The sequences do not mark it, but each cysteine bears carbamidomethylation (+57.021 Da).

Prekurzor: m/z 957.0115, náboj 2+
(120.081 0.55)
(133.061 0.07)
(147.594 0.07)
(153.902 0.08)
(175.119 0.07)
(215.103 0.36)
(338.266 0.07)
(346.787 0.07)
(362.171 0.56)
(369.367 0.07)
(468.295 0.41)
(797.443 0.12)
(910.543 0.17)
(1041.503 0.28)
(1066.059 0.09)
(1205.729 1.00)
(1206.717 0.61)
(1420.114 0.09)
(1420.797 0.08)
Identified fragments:
  120.081 imm(F)
  175.119 y1
  215.103 b2
  362.171 b3
  468.295 y4
  910.543 y8
  1205.729 y11
Potential peptides:
- DVFMSQPVVLDITPPVR (almost certain, 99%)
Chemical formula: C87H141N21O25S
Monoisotopic mass: 1912.0128 Da
Error: -2.3 ppm
Explained intensity: 65%
Cleavages seen: 6 of 16
Observed mass: 1912.008 Da
Residues whose order the peaks leave open: D1-V2, M4-Q6, P7-V9, L10-T13, P14-V16

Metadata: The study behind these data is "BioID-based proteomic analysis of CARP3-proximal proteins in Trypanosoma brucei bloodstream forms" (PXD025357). The sample was prepared from Trypanosoma brucei. Sample conditions: material: cells; time: bloodstream form. The digestion used trypsin. The experiment used Q Exactive as its mass spectrometer. Multiply charged fragments may be listed at their singly charged m/z, since the data were charge-deconvoluted.